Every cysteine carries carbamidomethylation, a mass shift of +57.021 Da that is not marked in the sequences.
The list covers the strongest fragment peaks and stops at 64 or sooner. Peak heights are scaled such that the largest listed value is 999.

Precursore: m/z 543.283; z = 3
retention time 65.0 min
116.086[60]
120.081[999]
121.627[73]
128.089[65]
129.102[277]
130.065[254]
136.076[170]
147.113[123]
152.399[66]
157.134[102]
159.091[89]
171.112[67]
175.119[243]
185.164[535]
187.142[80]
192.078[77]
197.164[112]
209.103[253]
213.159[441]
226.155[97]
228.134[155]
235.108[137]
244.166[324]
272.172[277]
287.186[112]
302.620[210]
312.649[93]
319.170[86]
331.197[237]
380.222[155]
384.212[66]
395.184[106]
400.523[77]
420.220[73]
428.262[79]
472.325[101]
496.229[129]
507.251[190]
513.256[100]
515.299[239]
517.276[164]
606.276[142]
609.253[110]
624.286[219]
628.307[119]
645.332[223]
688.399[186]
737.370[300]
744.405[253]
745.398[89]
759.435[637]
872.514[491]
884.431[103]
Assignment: AHWTQLFVQWSPK, probability 99%
Modifications: none; Explained intensity: 42%; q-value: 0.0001; Taxon: Aspergillus brasiliensis; Precursor neutral mass: 1626.827 Da; Residues the ladder does not order: A1-H2
Peak identities: {"imm(F)": 120.08, "y(2)": 244.17, "b(6)": 737.37, "y(1)-H2O": 129.10, "b(2)": 209.10, "y(6)": 744.41, "y(3)": 331.20, "y(5)": 645.33, "b(5)": 624.29, "y(4)": 517.28, "b(5)-H2O": 606.28, "b(4)": 496.23, "y(1)": 147.11, "y(5)-NH3": 628.31, "b(3)": 395.18, "b(7)": 884.43, "y(2)-H2O": 226.16, "b(5)++": 312.65, "imm(W)": 159.09}
Another precursor seems to contribute: VLIATDLLAR (2+), giving y(1) 175.12, b(2) 213.16, y(4) 472.33, y(6) 688.40, y(7) 759.44, y(8) 872.51

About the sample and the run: Sample organism: Aspergillus brasiliensis CBS 101740. Sample details: strain: CBS 101740; material: conidia; treatment: untreated control; dose: 0 J/cm2. Protein cleavage by trypsin. Mass spectrometer: Q Exactive HF.